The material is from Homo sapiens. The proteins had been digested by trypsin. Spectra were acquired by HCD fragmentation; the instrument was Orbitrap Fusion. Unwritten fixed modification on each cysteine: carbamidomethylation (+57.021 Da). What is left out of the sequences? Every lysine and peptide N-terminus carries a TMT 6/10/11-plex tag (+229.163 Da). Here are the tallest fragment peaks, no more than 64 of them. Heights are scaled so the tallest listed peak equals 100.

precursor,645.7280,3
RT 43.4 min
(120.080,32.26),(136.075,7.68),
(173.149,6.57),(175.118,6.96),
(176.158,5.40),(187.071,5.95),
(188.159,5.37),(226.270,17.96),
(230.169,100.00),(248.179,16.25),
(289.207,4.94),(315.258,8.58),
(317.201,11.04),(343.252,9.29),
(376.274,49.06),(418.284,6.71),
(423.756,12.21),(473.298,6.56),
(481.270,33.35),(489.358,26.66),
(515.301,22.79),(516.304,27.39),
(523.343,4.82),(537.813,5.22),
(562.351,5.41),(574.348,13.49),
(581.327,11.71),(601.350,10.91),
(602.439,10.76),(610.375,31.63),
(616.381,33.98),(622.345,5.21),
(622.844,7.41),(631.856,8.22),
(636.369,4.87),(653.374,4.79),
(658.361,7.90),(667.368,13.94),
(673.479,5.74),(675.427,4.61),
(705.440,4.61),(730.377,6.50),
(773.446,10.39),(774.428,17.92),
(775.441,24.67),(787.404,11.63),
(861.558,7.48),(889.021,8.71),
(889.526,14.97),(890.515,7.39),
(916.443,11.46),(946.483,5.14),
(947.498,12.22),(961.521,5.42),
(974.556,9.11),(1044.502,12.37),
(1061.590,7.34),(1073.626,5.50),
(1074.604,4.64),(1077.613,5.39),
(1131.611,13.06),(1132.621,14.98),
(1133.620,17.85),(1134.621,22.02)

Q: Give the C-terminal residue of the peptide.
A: K = lysine.

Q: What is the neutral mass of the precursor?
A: Multiplying (m/z − 1.00728) by 3 gives a neutral mass of 1934.162 Da.

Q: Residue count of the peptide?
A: The peptide is 12 residues long.

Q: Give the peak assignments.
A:
mz,ion
230.17,whole tag
376.27,y1
481.27,b5++
489.36,y2
667.37,b9++
423.76,b4++
581.33,b7++
317.20,b1
602.44,y3
631.86,b8++
658.36,b9-H2O++
861.56,y6
622.84,b8-H2O++
673.48,y4
537.81,b6++
289.21,a1

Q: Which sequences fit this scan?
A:
1. SKGDDLSTAILK (confident)

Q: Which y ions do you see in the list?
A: y1, y2, y3, y4 and y6.

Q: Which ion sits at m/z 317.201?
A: m/z 317.201 is identified as b1, representing the first residue (S), charge 1+.

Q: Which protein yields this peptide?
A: Transitional endoplasmic reticulum ATPase (VCP, P55072), residues 7 to 18.